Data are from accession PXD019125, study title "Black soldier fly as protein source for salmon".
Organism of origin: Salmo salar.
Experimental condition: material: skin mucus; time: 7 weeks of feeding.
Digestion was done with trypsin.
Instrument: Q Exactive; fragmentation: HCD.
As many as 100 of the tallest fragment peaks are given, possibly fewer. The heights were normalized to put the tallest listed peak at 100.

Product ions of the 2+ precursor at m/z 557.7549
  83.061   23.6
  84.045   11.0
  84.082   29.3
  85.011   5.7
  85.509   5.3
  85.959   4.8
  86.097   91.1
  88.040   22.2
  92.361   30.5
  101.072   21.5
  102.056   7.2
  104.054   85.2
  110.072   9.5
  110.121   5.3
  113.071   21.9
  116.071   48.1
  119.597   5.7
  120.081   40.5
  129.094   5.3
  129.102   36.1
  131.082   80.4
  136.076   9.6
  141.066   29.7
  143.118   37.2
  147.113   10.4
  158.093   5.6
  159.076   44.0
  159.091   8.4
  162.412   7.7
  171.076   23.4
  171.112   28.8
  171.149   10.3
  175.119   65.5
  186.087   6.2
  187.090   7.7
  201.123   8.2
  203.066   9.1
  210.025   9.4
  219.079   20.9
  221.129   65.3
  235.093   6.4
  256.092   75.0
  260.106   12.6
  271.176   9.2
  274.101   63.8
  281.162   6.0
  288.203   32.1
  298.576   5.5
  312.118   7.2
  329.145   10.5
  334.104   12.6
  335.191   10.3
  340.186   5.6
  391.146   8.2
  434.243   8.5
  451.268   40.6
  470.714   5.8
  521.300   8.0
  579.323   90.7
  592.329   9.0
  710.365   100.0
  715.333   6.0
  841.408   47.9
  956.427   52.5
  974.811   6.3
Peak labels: 84.045 Imm-Q-NH3, 86.097 Imm-L/I, 88.040 Imm-D, 101.072 Imm-Q, 104.054 Imm-M, 131.082 a2, 136.076 Imm-Y, 141.066 b2-H2O, 158.093 y1-NH3, 159.076 b2, 175.119 y1, 203.066 int. SD, 256.092 b3-H2O, 260.106 int. MQ, 271.176 y2-NH3, 274.101 b3, 288.203 y2, 334.104 int. SDM, 391.146 int. MMQ, 434.243 y3-NH3, 451.268 y3, 579.323 y4, 710.365 y5, 841.408 y6, 956.427 y7
Peptide candidates:
1) ASDMMQYLR (99%)
Modifications: none | Formula: C46H75N13O15S2 | Share of listed intensity explained: 63% | Cleavages seen: 7 of 8 | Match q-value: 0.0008 | Observed mass: 1113.495 Da